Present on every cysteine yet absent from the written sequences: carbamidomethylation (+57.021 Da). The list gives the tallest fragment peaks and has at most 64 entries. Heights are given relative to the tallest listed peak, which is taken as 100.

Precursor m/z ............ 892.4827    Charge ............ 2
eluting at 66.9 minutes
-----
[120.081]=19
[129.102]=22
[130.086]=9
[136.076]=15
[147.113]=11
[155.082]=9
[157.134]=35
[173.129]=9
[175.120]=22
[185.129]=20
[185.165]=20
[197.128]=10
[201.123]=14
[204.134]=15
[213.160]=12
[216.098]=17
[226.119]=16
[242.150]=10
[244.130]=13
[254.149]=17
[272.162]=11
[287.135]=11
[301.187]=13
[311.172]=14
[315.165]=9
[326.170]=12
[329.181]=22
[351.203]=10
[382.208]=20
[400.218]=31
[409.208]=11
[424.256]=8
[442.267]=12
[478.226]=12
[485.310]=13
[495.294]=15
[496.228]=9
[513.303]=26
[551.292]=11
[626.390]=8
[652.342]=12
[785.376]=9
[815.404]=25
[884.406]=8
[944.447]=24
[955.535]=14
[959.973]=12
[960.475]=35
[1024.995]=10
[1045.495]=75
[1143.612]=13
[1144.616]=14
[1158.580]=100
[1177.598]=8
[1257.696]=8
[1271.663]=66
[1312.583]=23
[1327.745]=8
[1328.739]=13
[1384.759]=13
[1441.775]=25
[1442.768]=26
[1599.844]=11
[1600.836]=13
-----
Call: AISAGLIITEYTYVNR [very strong]
Chemical formula: C81H130N20O25; Precursor mass error: -0.4 ppm; Bonds covered: 12 of 15
Annotated peaks: Y immonium 136.08, a2 157.13, int(IS-CO) 173.13, y1 175.12, b2 185.13, int(IS) 201.12, int(SAG) 216.10, int(AGL) 242.15, b3-H2O 254.15, b3 272.16, int(ISAG) 329.18, b5-H2O 382.21, b5 400.22, a6 485.31, b6-H2O 495.29, b6 513.30, y4 551.29, b7 626.39, y5 652.34, y6 815.40, y7 944.45, y8 1045.50, y9 1158.58, y10 1271.66, y11 1384.76, y12 1441.78, y12 isotope 1442.77, y14 1599.84, y14 isotope 1600.84

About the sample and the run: Sample details: organism: Metallosphaera javensis; material: whole cells; treatment: none (host monoculture). Proteins were digested with trypsin. Instrument and fragmentation method: Orbitrap Exploris 480, HCD.